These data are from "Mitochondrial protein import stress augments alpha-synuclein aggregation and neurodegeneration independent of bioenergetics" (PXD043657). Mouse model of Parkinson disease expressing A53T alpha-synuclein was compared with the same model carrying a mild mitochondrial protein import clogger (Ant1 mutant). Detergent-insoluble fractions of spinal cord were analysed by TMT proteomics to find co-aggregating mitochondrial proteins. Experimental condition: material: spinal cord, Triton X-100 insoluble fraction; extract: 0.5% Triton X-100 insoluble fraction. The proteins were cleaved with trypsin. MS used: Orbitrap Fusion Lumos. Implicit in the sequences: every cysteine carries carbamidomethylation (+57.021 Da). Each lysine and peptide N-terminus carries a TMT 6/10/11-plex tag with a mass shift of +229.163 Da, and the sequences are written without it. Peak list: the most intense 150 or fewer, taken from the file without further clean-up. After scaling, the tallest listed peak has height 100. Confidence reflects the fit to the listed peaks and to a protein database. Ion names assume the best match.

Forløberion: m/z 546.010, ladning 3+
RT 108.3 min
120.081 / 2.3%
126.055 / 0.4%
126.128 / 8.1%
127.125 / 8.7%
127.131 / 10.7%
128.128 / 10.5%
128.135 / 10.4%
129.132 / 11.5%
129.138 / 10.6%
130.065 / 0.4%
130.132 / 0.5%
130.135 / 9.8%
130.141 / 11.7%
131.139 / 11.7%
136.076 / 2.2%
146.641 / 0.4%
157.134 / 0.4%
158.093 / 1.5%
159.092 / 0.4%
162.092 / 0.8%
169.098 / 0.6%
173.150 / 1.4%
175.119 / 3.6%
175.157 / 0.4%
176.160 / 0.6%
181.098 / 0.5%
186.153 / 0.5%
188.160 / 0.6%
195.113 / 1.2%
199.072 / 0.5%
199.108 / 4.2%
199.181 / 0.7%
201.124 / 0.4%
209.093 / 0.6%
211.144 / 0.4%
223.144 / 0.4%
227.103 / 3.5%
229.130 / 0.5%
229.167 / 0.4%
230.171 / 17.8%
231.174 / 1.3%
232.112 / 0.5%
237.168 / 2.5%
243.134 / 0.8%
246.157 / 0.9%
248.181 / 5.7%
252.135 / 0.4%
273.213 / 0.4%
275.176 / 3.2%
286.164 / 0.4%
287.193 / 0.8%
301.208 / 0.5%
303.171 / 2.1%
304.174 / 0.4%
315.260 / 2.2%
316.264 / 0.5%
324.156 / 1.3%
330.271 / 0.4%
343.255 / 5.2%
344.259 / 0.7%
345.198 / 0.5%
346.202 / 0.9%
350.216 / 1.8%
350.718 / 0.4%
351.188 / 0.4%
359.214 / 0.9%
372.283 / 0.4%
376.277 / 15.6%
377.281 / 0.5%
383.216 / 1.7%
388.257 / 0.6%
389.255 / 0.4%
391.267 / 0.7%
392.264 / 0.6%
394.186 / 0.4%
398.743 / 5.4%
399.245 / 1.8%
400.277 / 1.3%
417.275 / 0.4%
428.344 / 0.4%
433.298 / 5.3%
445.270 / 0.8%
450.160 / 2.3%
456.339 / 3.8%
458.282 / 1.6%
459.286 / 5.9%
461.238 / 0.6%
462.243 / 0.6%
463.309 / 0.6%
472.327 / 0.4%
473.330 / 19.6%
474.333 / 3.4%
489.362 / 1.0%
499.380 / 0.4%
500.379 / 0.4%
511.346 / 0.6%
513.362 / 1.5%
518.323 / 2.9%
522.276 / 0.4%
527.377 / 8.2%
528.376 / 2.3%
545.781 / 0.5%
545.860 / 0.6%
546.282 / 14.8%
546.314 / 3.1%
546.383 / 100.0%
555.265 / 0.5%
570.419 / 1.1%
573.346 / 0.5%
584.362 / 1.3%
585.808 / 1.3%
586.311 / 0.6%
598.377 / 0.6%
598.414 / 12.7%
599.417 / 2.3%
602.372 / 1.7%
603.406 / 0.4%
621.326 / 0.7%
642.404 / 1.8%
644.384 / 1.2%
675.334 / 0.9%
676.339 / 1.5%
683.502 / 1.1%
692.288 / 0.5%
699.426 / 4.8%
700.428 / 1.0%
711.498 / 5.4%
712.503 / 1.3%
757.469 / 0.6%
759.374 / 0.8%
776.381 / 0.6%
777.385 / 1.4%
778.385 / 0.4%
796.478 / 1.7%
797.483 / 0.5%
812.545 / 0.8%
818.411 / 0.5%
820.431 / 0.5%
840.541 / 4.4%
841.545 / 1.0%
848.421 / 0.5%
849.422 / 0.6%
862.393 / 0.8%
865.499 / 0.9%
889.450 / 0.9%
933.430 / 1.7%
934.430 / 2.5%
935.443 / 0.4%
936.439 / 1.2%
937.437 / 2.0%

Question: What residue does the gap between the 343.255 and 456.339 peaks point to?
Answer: Observed difference: 113.084. Matching residue: leucine or isoleucine (L/I). Residue mass: 113.084.

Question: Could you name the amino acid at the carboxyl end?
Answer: K (lysine).

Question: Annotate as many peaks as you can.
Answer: 376.28 y1 +K; 473.33 y2 +P; 237.17 y2²⁺; 602.37 y3 +E; 699.43 y4 +P; 350.22 y4²⁺; 796.48 y5 +P; 398.74 y5²⁺; 343.26 b1 +I; 456.34 b2 +L; 527.38 b3 +A; 598.41 b4 +A; 711.50 b5 +L; 840.54 b6 +E; 584.36 y3-H2O; 315.26 a1; 428.34 a2; 499.38 a3; 570.42 a4; 683.50 a5; 812.55 a6; 195.11 internal-PP; 199.11 internal-EP-CO; 209.09 internal-EP-H2O; 227.10 internal-EP; 243.13 internal-LE; 324.16 internal-EPP; 230.17 intact tag; 126.13 reporter ion; 127.13 reporter ion; 127.13 reporter ion; 128.13 reporter ion; 128.14 reporter ion; 129.13 reporter ion; 129.14 reporter ion; 130.13 reporter ion; 130.14 reporter ion; 130.14 reporter ion; 131.14 reporter ion; 231.17 intact tag 13C; 316.26 a1 13C; 344.26 b1 13C; 350.72 y4²⁺ 13C; 377.28 y1 13C; 399.25 y5²⁺ 13C; 474.33 y2 13C; 528.38 b3 13C; 599.42 b4 13C; 700.43 y4 13C; 712.50 b5 13C; 797.48 y5 13C; 841.55 b6 13C

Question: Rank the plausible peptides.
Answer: ILAALEPPEPK, firm

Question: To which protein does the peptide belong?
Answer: Cell division control protein 42 homolog (Cdc42, P60766), residues 173 to 183.

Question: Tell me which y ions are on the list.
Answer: y1, y2, y3, y4 and y5.

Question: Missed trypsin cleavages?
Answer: No, none.